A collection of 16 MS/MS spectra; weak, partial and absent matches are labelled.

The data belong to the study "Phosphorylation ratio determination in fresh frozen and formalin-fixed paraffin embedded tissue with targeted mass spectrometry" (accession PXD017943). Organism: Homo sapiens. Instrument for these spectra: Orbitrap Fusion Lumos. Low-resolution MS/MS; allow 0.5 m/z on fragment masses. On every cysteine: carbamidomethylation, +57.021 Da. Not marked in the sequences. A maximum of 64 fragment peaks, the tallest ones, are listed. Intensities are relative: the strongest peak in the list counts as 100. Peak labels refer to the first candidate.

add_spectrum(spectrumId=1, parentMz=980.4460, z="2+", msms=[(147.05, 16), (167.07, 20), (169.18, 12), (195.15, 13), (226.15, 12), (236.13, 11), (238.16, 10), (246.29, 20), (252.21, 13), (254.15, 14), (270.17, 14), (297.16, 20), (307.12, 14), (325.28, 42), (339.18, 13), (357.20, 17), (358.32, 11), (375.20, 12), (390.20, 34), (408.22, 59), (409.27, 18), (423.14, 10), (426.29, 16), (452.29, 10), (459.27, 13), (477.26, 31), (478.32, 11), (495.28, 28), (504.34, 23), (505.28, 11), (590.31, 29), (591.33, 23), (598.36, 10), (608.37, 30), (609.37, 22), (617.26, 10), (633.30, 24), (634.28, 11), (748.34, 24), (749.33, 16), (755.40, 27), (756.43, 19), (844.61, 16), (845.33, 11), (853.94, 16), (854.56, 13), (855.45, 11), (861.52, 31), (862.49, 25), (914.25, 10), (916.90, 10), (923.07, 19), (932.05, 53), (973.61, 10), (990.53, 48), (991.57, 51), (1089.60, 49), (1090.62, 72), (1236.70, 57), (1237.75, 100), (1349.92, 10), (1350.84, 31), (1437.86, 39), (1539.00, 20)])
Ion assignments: 147.05 y1; 246.29 y2; 375.20 y3; 504.34 y4; 633.30 y5; 748.34 y6; 861.52 y7; 990.53 y8; 1089.60 y9; 1236.70 y10; 423.14 b4; 357.20 y3-H2O; 254.15 b3-H3PO4; 325.28 b4-H3PO4; 426.29 b5-H3PO4; 634.28 y5 13C
Sequence: SS[Phospho]PATSLFVELDEEEVK
Confidence: likely, 75%
Next best: S[Phospho]SPATSLFVELDEEEVK (unlikely, 20%)
Positional isomers that this scan does not fully resolve.

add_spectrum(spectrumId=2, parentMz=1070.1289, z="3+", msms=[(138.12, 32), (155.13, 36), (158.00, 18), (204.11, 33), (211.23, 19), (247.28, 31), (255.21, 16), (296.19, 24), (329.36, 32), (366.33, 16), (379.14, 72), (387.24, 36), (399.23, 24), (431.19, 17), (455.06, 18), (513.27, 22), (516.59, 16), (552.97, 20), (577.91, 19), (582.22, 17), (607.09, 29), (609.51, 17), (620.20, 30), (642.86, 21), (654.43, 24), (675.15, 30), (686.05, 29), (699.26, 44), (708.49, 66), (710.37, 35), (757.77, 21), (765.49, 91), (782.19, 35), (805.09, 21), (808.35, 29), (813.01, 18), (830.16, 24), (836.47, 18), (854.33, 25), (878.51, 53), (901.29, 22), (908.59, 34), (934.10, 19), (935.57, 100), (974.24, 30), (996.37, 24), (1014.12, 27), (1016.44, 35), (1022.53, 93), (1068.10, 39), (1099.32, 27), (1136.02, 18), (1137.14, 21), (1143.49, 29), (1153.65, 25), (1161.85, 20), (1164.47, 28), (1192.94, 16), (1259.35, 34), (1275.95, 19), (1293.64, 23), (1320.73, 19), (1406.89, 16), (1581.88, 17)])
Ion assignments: none made
Sequence: no peptide assigned

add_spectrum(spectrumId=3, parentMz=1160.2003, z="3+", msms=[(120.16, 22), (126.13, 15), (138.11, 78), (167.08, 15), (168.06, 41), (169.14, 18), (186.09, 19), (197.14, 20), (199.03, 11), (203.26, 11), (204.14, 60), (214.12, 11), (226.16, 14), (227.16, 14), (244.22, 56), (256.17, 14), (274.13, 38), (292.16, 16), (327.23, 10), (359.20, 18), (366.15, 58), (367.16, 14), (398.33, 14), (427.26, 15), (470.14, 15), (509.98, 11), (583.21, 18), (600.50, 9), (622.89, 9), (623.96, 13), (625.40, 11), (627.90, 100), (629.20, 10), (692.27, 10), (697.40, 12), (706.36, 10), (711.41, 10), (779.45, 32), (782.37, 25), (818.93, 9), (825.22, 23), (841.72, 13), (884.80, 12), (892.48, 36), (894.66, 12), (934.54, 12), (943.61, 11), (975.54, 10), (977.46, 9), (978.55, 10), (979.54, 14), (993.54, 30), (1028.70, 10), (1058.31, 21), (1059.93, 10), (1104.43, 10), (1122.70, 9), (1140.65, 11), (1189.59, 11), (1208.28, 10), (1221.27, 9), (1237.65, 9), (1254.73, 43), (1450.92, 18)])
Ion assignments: none made
Sequence: unknown

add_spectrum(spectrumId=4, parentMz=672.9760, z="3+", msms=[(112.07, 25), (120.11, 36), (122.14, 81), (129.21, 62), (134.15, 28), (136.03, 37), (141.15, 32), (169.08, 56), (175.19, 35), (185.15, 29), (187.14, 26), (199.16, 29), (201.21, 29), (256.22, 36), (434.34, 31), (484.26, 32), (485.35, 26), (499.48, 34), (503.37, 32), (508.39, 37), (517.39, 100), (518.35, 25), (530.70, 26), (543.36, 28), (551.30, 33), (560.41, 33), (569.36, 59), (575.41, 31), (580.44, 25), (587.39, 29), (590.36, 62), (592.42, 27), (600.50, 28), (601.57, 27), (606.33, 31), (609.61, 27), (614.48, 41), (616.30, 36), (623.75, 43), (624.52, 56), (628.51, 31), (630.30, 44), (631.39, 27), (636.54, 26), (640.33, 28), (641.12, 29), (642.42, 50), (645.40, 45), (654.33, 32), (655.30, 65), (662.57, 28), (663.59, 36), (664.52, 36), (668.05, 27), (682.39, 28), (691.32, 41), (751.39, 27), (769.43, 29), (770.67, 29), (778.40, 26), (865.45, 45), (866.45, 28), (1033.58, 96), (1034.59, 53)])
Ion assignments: none made
Sequence: unidentified

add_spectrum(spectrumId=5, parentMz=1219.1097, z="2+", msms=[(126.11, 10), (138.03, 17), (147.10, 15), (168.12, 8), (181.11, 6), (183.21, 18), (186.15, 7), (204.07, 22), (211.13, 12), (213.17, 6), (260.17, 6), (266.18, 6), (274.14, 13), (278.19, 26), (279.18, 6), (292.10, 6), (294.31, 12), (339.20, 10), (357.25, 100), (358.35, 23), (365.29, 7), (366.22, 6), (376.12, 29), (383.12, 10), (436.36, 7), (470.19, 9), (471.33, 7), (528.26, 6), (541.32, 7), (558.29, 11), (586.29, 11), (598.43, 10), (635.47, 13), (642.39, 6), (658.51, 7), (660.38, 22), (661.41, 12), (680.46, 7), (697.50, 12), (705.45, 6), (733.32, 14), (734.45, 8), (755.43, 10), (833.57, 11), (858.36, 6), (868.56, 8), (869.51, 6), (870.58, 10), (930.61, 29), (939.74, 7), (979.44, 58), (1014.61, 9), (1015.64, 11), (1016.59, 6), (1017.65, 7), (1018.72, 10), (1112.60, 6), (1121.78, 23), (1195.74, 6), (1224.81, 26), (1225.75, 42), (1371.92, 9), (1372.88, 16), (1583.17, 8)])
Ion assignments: 147.10 y1; 260.17 y2; 357.25 y3; 470.19 y4; 541.32 y5; 598.43 y6; 697.50 y7; 1014.61 y10; 1224.81 y12; 1371.92 y13; 930.61 y17++; 979.44 y18++; 213.17 b2; 339.20 y3-H2O; 680.46 y7-NH3; 383.12 b4-H3PO4; 1195.74 b10-H2O; 358.35 y3 13C
Sequence: VIST[Phospho]PPT[Phospho]PIFPISDDVGAIPIK
Confidence: likely, 65%
Next best: VIS[Phospho]TPPT[Phospho]PIFPISDDVGAIPIK (unlikely, 30%)
Positional isomers that this scan does not fully resolve.

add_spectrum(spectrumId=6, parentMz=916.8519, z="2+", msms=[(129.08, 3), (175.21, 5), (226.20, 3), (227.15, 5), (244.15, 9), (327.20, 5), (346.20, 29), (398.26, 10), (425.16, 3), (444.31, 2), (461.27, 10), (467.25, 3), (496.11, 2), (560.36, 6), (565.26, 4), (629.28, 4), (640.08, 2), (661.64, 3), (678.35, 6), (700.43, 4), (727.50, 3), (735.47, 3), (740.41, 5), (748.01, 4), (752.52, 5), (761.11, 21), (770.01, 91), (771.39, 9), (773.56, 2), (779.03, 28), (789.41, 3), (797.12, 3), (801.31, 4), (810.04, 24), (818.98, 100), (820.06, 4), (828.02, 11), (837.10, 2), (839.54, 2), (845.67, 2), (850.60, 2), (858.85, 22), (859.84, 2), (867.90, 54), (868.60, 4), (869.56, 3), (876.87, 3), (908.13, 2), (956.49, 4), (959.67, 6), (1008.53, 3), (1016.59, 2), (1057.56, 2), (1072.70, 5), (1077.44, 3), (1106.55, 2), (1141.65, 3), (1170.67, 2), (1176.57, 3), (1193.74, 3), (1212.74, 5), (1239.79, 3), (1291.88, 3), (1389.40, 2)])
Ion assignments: 175.21 y1; 346.20 y3; 461.27 y4; 560.36 y5; 956.49 y9; 1057.56 y10; 1170.67 y11; 244.15 b2; 425.16 b3; 496.11 b4; 1106.55 b10; 444.31 y4-NH3; 629.28 y6-H3PO4; 700.43 y7-H3PO4; 771.39 y8-H3PO4; 1072.70 y11-H3PO4; 226.20 b2-H2O; 227.15 b2-NH3; 327.20 b3-H3PO4; 398.26 b4-H3PO4; 565.26 b5-H3PO4; 678.35 b6-H3PO4; 1008.53 b10-H3PO4; 867.90 precursor-H3PO4++
Sequence: SRT[Phospho]AS[Phospho]LTSAAS[Phospho]VDGNR
Confidence: probable, 85%
Next best: S[Phospho]RTAS[Phospho]LTSAAS[Phospho]VDGNR (unlikely, 10%)
Positional isomers that this scan does not fully resolve.

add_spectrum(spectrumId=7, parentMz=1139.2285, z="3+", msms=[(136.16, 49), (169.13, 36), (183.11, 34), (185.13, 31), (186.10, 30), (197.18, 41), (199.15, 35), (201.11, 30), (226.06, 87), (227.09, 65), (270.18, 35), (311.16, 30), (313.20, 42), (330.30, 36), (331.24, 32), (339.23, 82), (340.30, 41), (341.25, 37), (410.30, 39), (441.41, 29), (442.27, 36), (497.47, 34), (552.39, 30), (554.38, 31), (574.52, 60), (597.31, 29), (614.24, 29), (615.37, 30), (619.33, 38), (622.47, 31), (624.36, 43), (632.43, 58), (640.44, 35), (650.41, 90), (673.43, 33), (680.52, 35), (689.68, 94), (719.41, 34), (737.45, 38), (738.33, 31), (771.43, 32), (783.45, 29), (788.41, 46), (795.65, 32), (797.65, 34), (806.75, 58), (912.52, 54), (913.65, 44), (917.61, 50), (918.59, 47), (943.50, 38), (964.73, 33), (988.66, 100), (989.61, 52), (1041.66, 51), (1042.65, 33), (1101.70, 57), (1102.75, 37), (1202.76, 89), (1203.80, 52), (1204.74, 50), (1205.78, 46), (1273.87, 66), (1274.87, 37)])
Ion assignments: 574.52 y6; 673.43 y7; 788.41 y8; 917.61 y9; 988.66 y10; 1101.70 y11; 1202.76 y12; 1273.87 y13; 806.75 y16++; 650.41 b5; 737.45 b6; 552.39 b5-H3PO4; 632.43 b5-H2O; 719.41 b6-H2O; 989.61 y10 13C; 1102.75 y11 13C; 1203.80 y12 13C; 1274.87 y13 13C
Sequence: RLS[Phospho]NVSSSGS[Phospho]INLLESPQLATLAEDVTAALAK
Confidence: unlikely, 30%
Next best: RLS[Phospho]NVS[Phospho]SSGSINLLESPQLATLAEDVTAALAK (unlikely, 25%); RLS[Phospho]NVSSS[Phospho]GSINLLESPQLATLAEDVTAALAK (unlikely, 20%); RLS[Phospho]NVSS[Phospho]SGSINLLESPQLATLAEDVTAALAK (unlikely, 20%)
Positional isomers that this scan does not fully resolve.

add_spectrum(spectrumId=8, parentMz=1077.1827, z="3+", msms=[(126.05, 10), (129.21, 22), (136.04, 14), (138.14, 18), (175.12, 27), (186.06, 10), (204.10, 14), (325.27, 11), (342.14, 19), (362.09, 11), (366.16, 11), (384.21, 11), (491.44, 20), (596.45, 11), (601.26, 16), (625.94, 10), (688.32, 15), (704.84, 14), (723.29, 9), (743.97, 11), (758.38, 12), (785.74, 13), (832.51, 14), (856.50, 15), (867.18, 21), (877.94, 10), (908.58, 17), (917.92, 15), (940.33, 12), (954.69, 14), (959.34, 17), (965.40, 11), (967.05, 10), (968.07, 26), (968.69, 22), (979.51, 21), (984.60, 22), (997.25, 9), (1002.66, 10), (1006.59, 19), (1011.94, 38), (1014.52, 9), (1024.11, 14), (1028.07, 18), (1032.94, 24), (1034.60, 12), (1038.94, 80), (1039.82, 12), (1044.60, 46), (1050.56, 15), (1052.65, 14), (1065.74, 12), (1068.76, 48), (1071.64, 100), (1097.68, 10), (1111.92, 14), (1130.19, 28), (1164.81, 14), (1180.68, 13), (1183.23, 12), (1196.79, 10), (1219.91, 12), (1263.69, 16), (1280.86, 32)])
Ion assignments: 175.12 y1; 1011.94 y9; 1068.76 y10; 1280.86 y12; 968.07 y19++; 1130.19 y22++; 186.06 b2; 1024.11 b19++; 1164.81 y23-H3PO4++; 325.27 b3-NH3; 1050.56 b9-H2O; 832.51 b15++ or y16++; 1044.60 precursor-H3PO4+++; 1071.64 precursor-H2O+++
Sequence: QGRPS[Phospho]PTS[Phospho]PVKPSSPASKPDGPAELPLTDR
Confidence: likely, 65%
Next best: QGRPSPT[Phospho]S[Phospho]PVKPSSPASKPDGPAELPLTDR (unlikely, 20%); QGRPS[Phospho]PT[Phospho]SPVKPSSPASKPDGPAELPLTDR (unlikely, 5%)
Positional isomers that this scan does not fully resolve.

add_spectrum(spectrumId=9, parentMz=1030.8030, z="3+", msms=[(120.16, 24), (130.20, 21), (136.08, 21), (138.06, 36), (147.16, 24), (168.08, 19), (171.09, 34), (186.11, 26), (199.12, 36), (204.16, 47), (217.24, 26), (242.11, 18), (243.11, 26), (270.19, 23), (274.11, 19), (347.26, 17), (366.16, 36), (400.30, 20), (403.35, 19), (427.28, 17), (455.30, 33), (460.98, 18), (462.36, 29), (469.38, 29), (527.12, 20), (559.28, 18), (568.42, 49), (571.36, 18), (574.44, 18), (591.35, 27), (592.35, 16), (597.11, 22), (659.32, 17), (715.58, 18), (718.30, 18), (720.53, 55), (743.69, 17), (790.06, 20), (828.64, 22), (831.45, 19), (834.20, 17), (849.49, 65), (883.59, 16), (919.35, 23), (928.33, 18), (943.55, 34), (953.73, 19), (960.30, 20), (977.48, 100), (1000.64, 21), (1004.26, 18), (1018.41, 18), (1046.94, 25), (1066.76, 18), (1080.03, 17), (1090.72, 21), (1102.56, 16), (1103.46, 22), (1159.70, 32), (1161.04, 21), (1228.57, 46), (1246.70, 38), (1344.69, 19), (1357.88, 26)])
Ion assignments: 147.16 y1; 347.26 y3; 462.36 y4; 591.35 y5; 720.53 y6; 849.49 y7; 977.48 y8; 1344.69 y11; 199.12 b2; 270.19 b3; 455.30 b5; 568.42 b6; 715.58 b7; 828.64 b8; 943.55 b9; 1159.70 b11; 831.45 y7-H2O; 1246.70 y11-H3PO4; 171.09 a2; 427.28 a5; 120.16 Imm-F
Sequence: VVAGQIFLDSEESELES[Phospho]SIQEEEDSLK
Confidence: possible, 55%
Next best: VVAGQIFLDSEESELESS[Phospho]IQEEEDSLK (possible, 40%)
Positional isomers that this scan does not fully resolve.

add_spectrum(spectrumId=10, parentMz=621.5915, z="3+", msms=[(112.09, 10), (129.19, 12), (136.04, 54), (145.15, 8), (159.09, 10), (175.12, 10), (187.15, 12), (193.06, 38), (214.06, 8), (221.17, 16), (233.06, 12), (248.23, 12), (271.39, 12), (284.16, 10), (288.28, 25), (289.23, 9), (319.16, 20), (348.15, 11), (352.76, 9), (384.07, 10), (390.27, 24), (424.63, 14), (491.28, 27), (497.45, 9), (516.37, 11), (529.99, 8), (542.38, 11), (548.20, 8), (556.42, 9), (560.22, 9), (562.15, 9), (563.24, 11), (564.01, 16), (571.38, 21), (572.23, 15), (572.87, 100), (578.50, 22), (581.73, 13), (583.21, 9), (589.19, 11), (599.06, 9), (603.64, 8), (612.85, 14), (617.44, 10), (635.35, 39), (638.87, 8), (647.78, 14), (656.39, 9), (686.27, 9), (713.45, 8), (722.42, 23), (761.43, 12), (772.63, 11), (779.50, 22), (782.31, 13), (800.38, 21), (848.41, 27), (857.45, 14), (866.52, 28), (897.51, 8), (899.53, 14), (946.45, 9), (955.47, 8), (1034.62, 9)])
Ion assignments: 175.12 y1; 319.16 y3; 491.28 y5; 578.50 y6; 635.35 y7; 722.42 y8; 779.50 y9; 866.52 y10; 221.17 b2; 384.07 b3; 571.38 b10++; 713.45 b6-H3PO4; 800.38 b7-H3PO4; 899.53 b8-H3PO4; 193.06 a2; 390.27 y4 or y9++; 589.19 precursor-H3PO4+++; 136.04 Imm-Y
Sequence: GYYS[Phospho]PYSVSGSGSTAGSR
Confidence: possible, 40%
Next best: GYYSPYSVS[Phospho]GSGSTAGSR (unlikely, 35%); GYYSPYS[Phospho]VSGSGSTAGSR (unlikely, 15%)
Positional isomers that this scan does not fully resolve.

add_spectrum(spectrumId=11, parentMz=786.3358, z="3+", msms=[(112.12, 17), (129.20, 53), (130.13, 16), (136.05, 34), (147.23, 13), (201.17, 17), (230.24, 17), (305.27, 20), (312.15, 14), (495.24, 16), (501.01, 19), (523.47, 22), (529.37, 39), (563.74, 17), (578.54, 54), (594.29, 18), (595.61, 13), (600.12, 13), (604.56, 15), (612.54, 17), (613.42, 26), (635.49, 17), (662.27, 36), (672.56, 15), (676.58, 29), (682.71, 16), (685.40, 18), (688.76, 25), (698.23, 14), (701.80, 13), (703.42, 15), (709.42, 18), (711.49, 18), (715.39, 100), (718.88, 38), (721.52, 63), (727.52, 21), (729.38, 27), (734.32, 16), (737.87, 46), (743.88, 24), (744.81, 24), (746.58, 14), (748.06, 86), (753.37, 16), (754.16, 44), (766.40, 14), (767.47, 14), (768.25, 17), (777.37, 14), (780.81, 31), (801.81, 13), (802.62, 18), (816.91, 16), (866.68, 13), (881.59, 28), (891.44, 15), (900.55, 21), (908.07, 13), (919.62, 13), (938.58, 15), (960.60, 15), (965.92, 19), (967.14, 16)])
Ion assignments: 147.23 y1; 305.27 y3; 891.44 y8; 578.54 y10++; 711.49 y12++; 201.17 b2; 737.87 b19+++; 129.20 y1-H2O; 230.24 y2-H2O; 960.60 y9-H3PO4; 529.37 y10-H3PO4++; 718.88 y13-H3PO4++; 312.15 b3-H2O; 662.27 y11++ or y12-H3PO4++; 754.16 precursor-H3PO4+++
Sequence: EAETKS[Phospho]PLVS[Phospho]PS[Phospho]KSLEEGTK
Confidence: possible, 60%
Next best: EAET[Phospho]KSPLVS[Phospho]PS[Phospho]KSLEEGTK (unlikely, 25%); EAETKS[Phospho]PLVS[Phospho]PSKS[Phospho]LEEGTK (unlikely, 10%)
Positional isomers that this scan does not fully resolve.

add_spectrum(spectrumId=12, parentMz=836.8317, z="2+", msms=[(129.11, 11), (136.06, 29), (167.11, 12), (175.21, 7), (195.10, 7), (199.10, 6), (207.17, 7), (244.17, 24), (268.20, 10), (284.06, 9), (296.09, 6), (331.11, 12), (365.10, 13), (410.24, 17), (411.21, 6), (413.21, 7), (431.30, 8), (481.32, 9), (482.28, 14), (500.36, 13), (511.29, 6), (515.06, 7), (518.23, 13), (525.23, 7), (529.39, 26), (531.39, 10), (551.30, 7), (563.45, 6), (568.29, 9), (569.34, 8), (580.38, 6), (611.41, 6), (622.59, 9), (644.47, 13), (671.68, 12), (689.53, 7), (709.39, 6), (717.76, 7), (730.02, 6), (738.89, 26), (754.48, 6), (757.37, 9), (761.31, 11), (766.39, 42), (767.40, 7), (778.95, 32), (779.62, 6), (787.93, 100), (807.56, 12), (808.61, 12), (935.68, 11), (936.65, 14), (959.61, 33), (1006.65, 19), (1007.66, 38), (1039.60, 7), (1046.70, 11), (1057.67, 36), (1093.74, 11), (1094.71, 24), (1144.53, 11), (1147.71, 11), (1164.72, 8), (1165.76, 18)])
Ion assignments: 244.17 y2; 1057.67 y9; 129.11 y1-H2O; 761.31 y7-H3PO4; 959.61 y9-H3PO4; 1039.60 y9-H2O; 1046.70 y10-H3PO4; 1147.71 y11-H3PO4; 410.24 b3-H2O; 431.30 b4-H3PO4; 518.23 b5-H3PO4; 331.11 b2 or y3; 1144.53 y10 or b9; 787.93 precursor-H3PO4++; 411.21 b3-H2O 13C
Sequence: YS[Phospho]PTSPTYS[Phospho]PTSPK
Confidence: likely, 80%
Next best: YS[Phospho]PTSPTYSPTS[Phospho]PK (unlikely, 15%)
Positional isomers that this scan does not fully resolve.

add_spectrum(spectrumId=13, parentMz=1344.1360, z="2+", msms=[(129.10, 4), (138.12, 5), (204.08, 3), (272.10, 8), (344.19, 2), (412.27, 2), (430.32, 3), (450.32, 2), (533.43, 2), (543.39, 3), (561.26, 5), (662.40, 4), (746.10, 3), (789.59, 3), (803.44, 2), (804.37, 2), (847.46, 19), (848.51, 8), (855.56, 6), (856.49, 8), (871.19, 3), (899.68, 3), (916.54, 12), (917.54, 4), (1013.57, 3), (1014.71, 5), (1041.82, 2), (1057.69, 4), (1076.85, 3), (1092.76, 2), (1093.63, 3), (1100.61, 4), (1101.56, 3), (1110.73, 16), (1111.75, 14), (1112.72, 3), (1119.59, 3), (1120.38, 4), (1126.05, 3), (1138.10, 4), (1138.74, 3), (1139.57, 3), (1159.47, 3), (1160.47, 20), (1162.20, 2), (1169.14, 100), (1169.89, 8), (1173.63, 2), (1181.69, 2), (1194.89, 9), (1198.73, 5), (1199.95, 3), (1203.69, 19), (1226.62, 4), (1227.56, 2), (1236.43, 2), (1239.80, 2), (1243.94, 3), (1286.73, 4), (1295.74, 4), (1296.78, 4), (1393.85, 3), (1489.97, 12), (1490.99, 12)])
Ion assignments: none made
Sequence: no peptide assigned

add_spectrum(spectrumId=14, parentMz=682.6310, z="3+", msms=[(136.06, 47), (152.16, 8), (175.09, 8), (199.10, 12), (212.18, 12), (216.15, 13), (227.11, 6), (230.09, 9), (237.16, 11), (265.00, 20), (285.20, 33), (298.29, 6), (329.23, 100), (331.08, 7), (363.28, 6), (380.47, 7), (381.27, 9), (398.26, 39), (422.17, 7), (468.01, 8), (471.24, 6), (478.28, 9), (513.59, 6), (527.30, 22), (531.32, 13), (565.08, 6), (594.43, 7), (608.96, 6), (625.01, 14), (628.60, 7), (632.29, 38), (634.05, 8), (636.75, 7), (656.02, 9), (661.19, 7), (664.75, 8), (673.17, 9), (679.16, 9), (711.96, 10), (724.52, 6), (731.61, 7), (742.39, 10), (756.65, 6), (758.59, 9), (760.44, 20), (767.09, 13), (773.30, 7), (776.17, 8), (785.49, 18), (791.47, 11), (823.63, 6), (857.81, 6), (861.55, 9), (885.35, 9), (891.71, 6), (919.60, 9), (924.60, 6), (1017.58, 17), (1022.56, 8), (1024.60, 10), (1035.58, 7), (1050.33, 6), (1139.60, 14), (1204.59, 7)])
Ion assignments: 175.09 y1; 329.23 y3; 531.32 y5; 632.29 y6; 760.44 y7; 861.55 y8; 1024.60 y9; 1139.60 y10; 776.17 y14++; 216.15 b2; 1022.56 b9; 758.59 b13++; 742.39 y7-H2O; 767.09 y14-H2O++; 823.63 y15-H2O++; 199.10 b2-NH3; 285.20 b3-H3PO4; 398.26 b4-H3PO4; 478.28 b4-H2O; 924.60 b9-H3PO4; 136.06 Imm-Y
Sequence: SQS[Phospho]LPNSLDYTQTSDPGR
Confidence: possible, 50%
Next best: SQSLPNS[Phospho]LDYTQTSDPGR (possible, 45%)
Positional isomers that this scan does not fully resolve.

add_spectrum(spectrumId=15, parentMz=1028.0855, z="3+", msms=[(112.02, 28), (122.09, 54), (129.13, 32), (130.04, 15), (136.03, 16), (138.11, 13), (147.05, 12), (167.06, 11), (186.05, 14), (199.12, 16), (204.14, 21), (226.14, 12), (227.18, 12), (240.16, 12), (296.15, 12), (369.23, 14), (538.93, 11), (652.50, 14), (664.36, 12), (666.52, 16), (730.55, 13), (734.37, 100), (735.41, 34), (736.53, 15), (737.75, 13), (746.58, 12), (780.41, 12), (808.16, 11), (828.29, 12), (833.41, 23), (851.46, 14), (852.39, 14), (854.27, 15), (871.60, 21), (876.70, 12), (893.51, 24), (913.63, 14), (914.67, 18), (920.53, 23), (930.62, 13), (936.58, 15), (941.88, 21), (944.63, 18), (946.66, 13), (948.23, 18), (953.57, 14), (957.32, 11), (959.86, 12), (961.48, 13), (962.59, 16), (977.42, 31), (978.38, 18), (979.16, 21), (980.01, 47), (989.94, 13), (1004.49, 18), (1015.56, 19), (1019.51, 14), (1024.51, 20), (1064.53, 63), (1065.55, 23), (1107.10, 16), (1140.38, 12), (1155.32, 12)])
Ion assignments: none made
Sequence: none found

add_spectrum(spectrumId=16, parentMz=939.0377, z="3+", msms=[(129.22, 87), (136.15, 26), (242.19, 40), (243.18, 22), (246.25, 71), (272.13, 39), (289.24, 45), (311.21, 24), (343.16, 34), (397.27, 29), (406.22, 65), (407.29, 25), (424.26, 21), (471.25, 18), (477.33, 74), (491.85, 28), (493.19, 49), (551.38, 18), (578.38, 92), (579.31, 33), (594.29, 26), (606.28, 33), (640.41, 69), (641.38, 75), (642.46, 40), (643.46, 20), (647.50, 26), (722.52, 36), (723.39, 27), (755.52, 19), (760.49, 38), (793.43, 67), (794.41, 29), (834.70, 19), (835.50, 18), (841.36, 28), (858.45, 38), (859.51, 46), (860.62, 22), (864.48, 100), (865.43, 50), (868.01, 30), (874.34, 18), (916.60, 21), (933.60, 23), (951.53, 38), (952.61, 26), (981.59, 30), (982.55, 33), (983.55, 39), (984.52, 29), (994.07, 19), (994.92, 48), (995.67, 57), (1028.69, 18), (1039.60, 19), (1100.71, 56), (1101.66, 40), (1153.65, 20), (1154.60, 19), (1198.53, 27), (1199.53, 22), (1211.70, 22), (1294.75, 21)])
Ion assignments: 246.25 y2; 406.22 y3; 477.33 y4; 578.38 y5; 858.45 y7; 493.19 b5; 594.29 b6; 722.52 b7; 793.43 b8; 397.27 b8++; 864.48 b9; 951.53 b10; 1153.65 b12; 841.36 y7-NH3; 859.51 y8-H3PO4; 1198.53 y11-H3PO4; 647.50 b14-H3PO4++; 760.49 b15++ or y7-H3PO4; 136.15 Imm-Y; 407.29 y3 13C; 579.31 y5 13C; 794.41 b8 13C; 860.62 y8-H3PO4 13C; 865.43 b9 13C; 952.61 b10 13C; 1199.53 y11-H3PO4 13C
Sequence: KGGSYTQAASSDS[Phospho]AQGS[Phospho]DVS[Phospho]LTACKV
Confidence: possible, 40%
Next best: KGGSYTQAASS[Phospho]DS[Phospho]AQGSDVS[Phospho]LTACKV (unlikely, 30%); KGGSYTQAASS[Phospho]DSAQGS[Phospho]DVS[Phospho]LTACKV (unlikely, 10%); KGGSYTQAAS[Phospho]SDS[Phospho]AQGSDVS[Phospho]LTACKV (unlikely, 5%)
Positional isomers that this scan does not fully resolve.